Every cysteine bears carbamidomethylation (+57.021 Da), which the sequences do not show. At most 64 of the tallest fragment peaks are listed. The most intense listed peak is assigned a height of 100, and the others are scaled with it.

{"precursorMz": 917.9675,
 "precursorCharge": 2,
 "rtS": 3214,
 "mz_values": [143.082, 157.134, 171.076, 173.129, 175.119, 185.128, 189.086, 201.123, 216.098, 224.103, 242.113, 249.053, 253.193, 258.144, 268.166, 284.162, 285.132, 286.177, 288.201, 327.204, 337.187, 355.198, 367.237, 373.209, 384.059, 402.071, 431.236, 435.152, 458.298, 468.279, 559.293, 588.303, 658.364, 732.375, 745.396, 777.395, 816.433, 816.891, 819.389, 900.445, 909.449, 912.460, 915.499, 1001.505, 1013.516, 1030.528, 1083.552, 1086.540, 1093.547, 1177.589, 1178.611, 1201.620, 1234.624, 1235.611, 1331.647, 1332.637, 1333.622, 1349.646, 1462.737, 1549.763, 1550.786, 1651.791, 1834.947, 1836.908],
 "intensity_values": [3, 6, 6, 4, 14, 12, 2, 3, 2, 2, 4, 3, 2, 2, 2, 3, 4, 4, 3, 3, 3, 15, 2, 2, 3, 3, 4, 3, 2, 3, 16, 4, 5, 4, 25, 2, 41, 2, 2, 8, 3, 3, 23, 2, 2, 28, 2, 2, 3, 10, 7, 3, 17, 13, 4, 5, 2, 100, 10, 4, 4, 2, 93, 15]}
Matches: {"IATSLDGFDVASVQQQR": 0.99}
Modified residues: none; Formula: C78H127N23O28; Calculated monoisotopic mass: 1833.9221 Da; Explained intensity: 61%; Cleavages seen: 13 of 16; Protein's organism: Homo sapiens
Assigned peaks:
ion	m/z
y1	175.119
y3	431.236
y4	559.293
y5	658.364
y6	745.396
y7	816.433
y8	915.499
y9	1030.528
y11	1234.624
y12	1349.646
y13	1462.737
y14	1549.763
b2	185.128
b3	286.177
b4	373.209
y12-H2O	1331.647
b3-H2O	268.166
b4-H2O	355.198
b5-H2O	468.279
a2	157.134
parent-NH3++	909.449
int(TS-H2O)	171.076
int(SL-CO)	173.129
int(TS)	189.086
int(SL)	201.123
int(VAS)	258.144
int(DGFD)	435.152

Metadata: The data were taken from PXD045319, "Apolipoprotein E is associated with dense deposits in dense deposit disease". The specimen is from Homo sapiens. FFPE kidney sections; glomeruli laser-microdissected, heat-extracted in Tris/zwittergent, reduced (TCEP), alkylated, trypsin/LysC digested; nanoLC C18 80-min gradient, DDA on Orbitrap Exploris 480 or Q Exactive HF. Sample conditions: material: laser-microdissected glomeruli (FFPE kidney biopsy); clinical group: C3 glomerulonephritis. Peptides were generated by digestion with trypsin.